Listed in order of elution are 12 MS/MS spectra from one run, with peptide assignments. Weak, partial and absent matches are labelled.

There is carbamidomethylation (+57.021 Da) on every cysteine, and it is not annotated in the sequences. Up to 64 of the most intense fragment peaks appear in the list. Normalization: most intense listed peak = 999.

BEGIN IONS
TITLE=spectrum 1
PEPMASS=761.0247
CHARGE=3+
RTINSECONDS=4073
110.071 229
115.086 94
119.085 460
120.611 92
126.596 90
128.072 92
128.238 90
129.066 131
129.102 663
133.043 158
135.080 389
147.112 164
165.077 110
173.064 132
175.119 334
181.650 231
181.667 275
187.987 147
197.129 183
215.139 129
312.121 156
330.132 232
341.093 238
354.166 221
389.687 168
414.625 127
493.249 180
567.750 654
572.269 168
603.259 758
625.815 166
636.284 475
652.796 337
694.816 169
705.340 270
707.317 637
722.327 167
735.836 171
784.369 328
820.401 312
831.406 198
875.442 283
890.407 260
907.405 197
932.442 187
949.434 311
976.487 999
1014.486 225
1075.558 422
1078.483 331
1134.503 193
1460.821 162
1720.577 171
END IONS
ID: AGHGSMVHDQNAVTAVCEAVAR selected as M+1, very likely
Ions assigned: 976.487 y9, 603.259 b12(2+), 567.750 b11(2+), 1075.558 y10, 652.796 b13(2+), 175.119 y1, 875.442 y8, 705.340 y6, 110.071 H immonium, 694.816 b14-NH3(2+), 133.043 C(cam) immonium, 129.066 b2

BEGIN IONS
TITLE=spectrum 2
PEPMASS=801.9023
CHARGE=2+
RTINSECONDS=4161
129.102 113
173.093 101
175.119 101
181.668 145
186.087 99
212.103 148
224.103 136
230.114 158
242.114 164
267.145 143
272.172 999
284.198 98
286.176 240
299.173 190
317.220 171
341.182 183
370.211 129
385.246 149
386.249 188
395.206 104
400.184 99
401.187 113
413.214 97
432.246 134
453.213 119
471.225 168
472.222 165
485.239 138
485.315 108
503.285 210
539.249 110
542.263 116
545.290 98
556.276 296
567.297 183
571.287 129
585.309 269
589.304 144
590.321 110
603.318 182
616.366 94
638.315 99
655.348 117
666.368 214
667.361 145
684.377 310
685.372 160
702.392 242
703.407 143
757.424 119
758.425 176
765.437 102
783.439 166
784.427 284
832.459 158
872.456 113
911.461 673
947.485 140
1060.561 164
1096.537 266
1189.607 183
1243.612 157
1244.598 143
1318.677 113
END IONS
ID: ATSVFGQPELANDPR selected as M+1, near certain
Ions assigned: 272.172 y2, 911.461 y8, 1096.537 y10, 299.173 int. LAN, 341.182 b4-H2O, 242.114 b3-H2O, 685.372 y6, 1243.612 y11, 667.361 y6-H2O, 175.119 y1, 173.093 b2

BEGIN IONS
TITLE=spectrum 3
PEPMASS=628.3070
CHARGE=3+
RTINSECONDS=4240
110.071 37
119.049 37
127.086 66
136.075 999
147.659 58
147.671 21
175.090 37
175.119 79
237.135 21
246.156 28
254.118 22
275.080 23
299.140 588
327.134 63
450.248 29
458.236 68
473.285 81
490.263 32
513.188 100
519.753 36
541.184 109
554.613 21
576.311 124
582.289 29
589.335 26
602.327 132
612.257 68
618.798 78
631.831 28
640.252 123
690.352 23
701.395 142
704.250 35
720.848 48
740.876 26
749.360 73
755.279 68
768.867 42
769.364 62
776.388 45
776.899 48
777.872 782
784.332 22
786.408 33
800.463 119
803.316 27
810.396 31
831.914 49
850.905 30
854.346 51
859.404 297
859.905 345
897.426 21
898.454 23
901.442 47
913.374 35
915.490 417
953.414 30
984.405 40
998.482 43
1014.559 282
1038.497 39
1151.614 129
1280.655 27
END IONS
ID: AMQATIDLHDSLQPGER selected as M+1, likely
Ions assigned: 175.119 y1, 458.236 y4, 831.914 y15-NH3(2+), 901.442 y8, 776.388 y14(2+), 1038.497 y9, 110.071 H immonium, 175.090 a2, 519.753 y9(2+), 786.408 y7, 740.876 y13(2+), 690.352 y12(2+), 897.426 y16-NH3(2+)

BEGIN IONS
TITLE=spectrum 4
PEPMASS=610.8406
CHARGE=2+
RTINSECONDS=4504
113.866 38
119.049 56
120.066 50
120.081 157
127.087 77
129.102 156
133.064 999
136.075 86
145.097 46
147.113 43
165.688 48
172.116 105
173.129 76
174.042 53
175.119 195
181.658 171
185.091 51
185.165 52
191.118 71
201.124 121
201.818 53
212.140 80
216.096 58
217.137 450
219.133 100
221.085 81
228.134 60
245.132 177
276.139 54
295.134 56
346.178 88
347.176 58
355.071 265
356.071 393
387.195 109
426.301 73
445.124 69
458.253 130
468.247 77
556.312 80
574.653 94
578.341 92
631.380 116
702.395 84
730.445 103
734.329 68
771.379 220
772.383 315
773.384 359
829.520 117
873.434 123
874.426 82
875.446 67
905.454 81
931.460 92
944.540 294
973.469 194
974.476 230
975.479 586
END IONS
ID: M[+15.9949]KDVVTELLR selected as M+1, very likely
Ions assigned: 944.540 y8, 175.119 y1, 829.520 y7, 631.380 y5, 730.445 y6, 578.341 precursor-CH4SO(2+), 212.140 b2-CH4SO, 276.139 b2

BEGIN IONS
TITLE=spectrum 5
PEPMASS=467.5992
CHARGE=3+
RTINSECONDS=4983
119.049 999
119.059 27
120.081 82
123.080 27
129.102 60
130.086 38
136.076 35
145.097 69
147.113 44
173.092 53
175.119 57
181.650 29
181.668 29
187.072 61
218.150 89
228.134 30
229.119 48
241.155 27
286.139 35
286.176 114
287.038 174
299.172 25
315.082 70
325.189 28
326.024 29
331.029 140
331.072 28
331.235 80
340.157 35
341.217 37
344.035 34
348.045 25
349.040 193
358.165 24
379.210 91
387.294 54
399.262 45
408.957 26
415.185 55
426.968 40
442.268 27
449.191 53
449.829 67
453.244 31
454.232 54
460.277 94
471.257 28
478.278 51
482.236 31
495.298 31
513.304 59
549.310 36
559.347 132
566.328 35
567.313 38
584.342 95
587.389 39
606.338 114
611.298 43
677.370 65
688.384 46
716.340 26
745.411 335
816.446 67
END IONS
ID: TALLNAAGEVELAK selected as M+1, near certain
Ions assigned: 745.411 y7, 559.347 y5, 286.176 b3, 584.342 b6, 460.277 y4, 218.150 y2, 331.235 y3, 145.097 a2, 816.446 y8, 129.102 y1-H2O, 513.304 b5, 415.185 int. GEVE, 173.092 b2, 688.384 y6, 399.262 b4, 147.113 y1, 567.313 b6-NH3, 130.086 y1-NH3, 341.217 int. LLN, 566.328 b6-H2O, 286.139 int. GEV, 495.298 b5-H2O, 442.268 y4-H2O, 299.172 int. LNA

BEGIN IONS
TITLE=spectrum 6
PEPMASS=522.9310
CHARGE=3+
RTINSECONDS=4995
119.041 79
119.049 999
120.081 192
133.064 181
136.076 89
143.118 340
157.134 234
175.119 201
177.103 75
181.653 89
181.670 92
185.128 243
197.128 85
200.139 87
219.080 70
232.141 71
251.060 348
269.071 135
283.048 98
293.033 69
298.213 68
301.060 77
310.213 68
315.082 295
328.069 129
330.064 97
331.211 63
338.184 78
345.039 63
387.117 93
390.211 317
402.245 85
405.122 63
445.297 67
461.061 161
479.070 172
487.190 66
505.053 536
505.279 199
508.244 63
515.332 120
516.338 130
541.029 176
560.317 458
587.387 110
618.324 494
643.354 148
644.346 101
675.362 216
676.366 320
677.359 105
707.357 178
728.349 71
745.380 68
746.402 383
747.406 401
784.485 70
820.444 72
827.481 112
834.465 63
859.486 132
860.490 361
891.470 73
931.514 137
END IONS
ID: GIMSGAGTALM[+15.9949]GIGSAR selected as M+1, very likely
Ions assigned: 560.317 y6, 143.118 a2, 390.211 y4, 175.119 y1, 707.357 y7, 643.354 y7-CH4SO, 827.481 y9-CH4SO, 891.470 y9, 820.444 y8, 728.349 b9-H2O

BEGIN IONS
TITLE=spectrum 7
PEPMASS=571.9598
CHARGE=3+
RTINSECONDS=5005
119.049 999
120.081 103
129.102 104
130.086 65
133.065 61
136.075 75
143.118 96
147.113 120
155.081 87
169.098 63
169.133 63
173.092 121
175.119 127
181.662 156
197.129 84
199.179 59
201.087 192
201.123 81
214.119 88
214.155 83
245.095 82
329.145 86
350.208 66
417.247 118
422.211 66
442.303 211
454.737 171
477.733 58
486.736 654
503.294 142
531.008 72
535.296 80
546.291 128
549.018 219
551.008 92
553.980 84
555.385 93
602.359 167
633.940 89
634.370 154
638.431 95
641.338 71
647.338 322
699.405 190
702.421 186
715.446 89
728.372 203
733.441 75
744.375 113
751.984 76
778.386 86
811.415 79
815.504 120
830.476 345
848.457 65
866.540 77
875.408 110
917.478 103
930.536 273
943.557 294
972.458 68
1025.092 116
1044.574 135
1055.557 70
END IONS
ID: AGVGHIVVDSMTEIER selected as M+1, very likely
Ions assigned: 647.338 y5, 634.370 b7, 546.291 y4, 175.119 y1, 417.247 y3, 917.478 b10-H2O, 778.386 y6, 535.296 b6, 733.441 b8, 422.211 b5, 848.457 b9

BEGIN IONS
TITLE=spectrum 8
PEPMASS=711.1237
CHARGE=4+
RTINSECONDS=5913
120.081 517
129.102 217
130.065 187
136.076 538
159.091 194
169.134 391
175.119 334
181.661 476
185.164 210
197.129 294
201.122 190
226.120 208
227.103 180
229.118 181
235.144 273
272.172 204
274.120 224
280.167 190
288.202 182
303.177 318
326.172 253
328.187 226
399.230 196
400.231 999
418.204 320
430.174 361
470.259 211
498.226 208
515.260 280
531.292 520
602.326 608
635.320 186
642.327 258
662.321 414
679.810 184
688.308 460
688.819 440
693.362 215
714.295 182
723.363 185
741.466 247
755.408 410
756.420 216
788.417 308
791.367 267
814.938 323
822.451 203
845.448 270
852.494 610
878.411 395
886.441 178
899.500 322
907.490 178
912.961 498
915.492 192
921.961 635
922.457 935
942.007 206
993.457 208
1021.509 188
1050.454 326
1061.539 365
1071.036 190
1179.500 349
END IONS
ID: YRPASFAEVVGQEHVTAPLSVALDAGR selected as M+1, very likely
Ions assigned: 922.457 b17(2+) 13C, 921.961 b17(2+), 602.326 y6, 136.076 Y immonium, 531.292 y5, 120.081 F immonium, 912.961 b17-H2O(2+), 1061.539 b20-H2O(2+), 175.119 y1, 418.204 y4, 303.177 y3, 328.187 int. EVV, 1021.509 b9, 886.441 b16(2+)

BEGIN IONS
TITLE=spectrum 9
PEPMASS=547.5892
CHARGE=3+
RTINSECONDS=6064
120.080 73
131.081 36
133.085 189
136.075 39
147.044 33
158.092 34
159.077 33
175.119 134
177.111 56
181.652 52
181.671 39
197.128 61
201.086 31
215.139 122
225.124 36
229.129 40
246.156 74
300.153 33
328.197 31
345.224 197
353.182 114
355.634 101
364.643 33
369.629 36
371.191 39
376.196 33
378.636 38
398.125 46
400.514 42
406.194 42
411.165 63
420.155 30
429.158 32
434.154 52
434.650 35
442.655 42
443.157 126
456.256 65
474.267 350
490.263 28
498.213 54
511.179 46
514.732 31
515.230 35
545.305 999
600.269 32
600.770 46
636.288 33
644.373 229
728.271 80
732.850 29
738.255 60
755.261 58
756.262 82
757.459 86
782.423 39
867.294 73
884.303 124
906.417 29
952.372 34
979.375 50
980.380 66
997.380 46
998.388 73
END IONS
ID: ELQAPYELVAEVAR plus an iron(III) ion in place of three protons (+52.911 Da), site not determined, very likely
Ions assigned: 545.305 y5, 474.267 y4, 644.373 y6, 345.224 y3, 175.119 y1, 884.303 b7, 215.139 a2, 353.182 b3-H2O, 757.459 y7, 246.156 y2, 456.256 y4-H2O, 979.375 b8-H2O, 600.770 y10(2+) 13C, 997.380 b8, 229.129 y2-NH3, 371.191 b3, 136.075 Y immonium, 225.124 b2-H2O, 158.092 y1-NH3, 300.153 int. VAE, 600.269 y10(2+), 201.086 int. AE, 328.197 y3-NH3

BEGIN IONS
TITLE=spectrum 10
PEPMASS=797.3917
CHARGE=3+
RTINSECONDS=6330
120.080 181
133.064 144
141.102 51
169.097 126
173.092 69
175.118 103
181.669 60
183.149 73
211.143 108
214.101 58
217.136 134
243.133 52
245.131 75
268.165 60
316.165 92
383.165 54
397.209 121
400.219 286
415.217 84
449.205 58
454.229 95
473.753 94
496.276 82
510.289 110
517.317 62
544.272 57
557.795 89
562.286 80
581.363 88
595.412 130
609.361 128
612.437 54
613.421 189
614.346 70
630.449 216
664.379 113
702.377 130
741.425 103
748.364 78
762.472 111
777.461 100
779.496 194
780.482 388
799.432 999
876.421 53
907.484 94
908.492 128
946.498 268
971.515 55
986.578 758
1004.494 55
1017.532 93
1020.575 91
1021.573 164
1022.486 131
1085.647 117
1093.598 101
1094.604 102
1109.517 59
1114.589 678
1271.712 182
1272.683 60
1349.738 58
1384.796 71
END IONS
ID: TAIEFWQQGSQPAFPGLEEVR, very likely
Ions assigned: 799.432 y7, 1114.589 y10, 400.219 y7(2+), 946.498 y8, 120.080 F immonium, 702.377 y6, 397.209 b4-H2O, 175.118 y1, 473.753 y8(2+), 1017.532 y9, 316.165 int. PAF, 557.795 y10(2+), 415.217 b4, 562.286 b5, 748.364 b6, 173.092 b2, 268.165 b3-H2O, 544.272 b5-H2O, 876.421 b7

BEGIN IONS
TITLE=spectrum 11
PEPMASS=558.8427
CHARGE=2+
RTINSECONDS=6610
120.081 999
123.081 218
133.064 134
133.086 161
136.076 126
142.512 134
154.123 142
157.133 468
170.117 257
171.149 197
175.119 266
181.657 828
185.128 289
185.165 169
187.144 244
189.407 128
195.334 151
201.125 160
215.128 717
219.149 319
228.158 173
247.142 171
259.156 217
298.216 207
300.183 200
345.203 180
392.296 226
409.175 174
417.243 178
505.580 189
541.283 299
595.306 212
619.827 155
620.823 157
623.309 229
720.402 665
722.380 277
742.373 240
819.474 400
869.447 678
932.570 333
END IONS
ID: ALLVW[+3.9949]LLER, very likely
Ions assigned: 720.402 y5, 157.133 a2, 819.474 y6, 932.570 y7, 185.128 b2, 175.119 y1, 298.216 b3, 417.243 y3

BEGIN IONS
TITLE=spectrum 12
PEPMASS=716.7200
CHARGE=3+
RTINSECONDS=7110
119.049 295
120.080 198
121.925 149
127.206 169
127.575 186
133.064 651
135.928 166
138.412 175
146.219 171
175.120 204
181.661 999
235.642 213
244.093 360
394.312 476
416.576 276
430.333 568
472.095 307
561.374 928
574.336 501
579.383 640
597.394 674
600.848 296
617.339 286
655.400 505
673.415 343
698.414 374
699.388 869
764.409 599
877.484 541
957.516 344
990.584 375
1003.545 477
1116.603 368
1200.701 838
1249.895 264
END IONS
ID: DQATASFGVAPLLLW[+3.9949]QVATR, toss-up
Ions assigned: 1200.701 y10, 764.409 y6, 877.484 y7, 574.336 y5, 990.584 y8, 244.093 b2, 600.848 y10(2+), 175.120 y1, 120.080 F immonium

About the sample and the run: Source organism: Mycobacterium tuberculosis H37Rv. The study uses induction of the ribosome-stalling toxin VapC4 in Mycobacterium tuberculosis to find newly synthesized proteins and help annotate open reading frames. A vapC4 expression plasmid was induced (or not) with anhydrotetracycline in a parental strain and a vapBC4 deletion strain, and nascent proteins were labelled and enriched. Protease: trypsin. Data acquired on Orbitrap Eclipse.